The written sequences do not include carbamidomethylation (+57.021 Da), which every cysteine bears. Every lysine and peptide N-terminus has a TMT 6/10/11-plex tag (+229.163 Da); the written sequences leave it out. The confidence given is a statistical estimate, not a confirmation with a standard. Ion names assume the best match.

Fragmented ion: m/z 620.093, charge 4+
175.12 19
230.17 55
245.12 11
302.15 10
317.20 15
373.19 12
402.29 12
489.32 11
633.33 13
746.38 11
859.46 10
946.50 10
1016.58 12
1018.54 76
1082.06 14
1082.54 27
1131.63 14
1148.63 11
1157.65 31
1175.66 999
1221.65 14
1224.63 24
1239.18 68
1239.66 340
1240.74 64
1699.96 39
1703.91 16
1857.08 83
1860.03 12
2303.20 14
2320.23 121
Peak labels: {"b5": 1016.58, "p 2+": 1239.18, "intact tag": 230.17}
Candidates, best first:
#1 NAEKDFCKEYEK (60%)

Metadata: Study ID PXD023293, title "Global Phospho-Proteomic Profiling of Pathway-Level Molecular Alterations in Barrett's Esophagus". The sample originates from Homo sapiens. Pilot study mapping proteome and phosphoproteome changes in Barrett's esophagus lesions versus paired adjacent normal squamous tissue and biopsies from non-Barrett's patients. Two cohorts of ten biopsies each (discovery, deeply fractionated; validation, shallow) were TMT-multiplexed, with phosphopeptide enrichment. Recorded for this sample: material: esophageal biopsy; multiplexed: Barrett's esophagus, paired adjacent normal and non-Barrett's control biopsies. Protease: trypsin. Instrument for these spectra: Q Exactive HF-X. Multiply charged fragments may be listed at their singly charged m/z, since the data were charge-deconvoluted.